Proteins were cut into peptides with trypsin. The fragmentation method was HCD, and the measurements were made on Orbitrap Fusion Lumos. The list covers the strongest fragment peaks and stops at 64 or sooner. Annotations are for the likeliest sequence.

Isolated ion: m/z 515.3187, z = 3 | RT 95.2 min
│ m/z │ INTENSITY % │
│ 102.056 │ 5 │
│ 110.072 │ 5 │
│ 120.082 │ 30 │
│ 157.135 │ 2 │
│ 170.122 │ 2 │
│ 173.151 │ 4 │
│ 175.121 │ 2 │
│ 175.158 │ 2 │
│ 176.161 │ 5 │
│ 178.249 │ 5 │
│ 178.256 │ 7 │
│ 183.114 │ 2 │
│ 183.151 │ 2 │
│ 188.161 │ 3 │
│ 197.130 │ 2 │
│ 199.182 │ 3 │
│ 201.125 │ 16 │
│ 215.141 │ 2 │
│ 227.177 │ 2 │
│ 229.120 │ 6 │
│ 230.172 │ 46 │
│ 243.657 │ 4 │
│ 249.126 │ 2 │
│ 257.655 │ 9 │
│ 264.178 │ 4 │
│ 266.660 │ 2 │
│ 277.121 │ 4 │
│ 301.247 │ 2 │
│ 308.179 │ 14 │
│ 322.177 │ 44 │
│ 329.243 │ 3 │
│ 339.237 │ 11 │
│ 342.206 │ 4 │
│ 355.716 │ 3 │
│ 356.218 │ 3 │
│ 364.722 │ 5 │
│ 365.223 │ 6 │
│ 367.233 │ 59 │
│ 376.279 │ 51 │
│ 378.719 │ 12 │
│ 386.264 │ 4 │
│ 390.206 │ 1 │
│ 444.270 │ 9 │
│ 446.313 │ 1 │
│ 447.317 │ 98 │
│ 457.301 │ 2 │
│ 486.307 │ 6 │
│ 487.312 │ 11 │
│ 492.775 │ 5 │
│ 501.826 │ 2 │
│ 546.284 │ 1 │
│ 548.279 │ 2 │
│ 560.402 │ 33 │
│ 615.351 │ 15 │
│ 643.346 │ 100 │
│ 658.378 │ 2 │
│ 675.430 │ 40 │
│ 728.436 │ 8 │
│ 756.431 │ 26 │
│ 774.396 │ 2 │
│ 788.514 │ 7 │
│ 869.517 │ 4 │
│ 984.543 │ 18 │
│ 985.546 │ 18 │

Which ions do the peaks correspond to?
376.279  y1
447.317  y2
560.402  y3
675.430  y4
788.514  y5
367.233  b1
257.655  b2^2
643.346  b3
322.177  b3^2
756.431  b4
378.719  b4^2
869.517  b5
984.543  b6
492.775  b6^2
339.237  a1
486.307  a2
615.351  a3
728.436  a4
199.182  IL-CO internal
201.125  LD-CO internal
227.177  IL internal
229.120  LD internal
249.126  FE-CO internal
277.121  FE internal
342.206  ILD internal
390.206  FEI internal
102.056  imm E
110.072  imm H
120.082  imm F
230.172  intact tag
985.546  b6 13C

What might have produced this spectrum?
[+229.1629]-HFEILDIAK[+229.1629] 0.99

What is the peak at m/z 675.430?
m/z 675.430 is identified as y4, representing the last 4 residues (DIAK), charge 1+.

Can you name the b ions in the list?
b1, b2, b3, b4, b5 and b6.

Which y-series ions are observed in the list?
y1, y2, y3, y4 and y5.

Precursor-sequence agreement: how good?
Theoretical m/z 515.3131; mass error +10.8 ppm.